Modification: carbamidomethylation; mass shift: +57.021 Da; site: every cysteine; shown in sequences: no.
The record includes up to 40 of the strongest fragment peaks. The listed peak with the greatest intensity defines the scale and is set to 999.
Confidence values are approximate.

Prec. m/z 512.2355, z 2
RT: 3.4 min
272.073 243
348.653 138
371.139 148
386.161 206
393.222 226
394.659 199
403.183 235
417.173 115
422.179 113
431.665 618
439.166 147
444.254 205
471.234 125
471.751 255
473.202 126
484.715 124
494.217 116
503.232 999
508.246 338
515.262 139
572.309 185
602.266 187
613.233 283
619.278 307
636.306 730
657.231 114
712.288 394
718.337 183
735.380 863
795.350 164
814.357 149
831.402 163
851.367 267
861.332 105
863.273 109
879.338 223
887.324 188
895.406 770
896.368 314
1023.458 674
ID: QCVQDVM[Oxidation]K, probability 0.99
Elemental formula: C40H70N12O15S2
Calculated monoisotopic mass: 1022.4525 Da
Precursor mass error: +3.9 ppm
Explained intensity: 43%
Protein match: Elicitin protein SOL2C-D-E (AM587_10014424, W2GDH4)
Residues whose order the peaks leave open: V6-K8
Peak identities: 503.232 precursor-H2O++; 735.380 y6; 895.406 y7; 636.306 y5; 508.246 y4; 619.278 y5-NH3; 272.073 b2-NH3; 393.222 y3; 572.309 y5-CH4SO; 371.139 b3-NH3

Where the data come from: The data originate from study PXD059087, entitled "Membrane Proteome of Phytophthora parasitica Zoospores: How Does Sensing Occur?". The sample was taken from Phytophthora nicotianae. Conditions of this sample: material: zoospore flagella membrane fraction; time: zoospore stage; medium: V8 liquid medium, then 2% water agar for 7 days, zoospores released in water; extract: membrane-enriched (Mem-PER), SDS-PAGE gel band in-gel tryptic digest. Digestion: trypsin. Acquisition instrument: timsTOF Pro.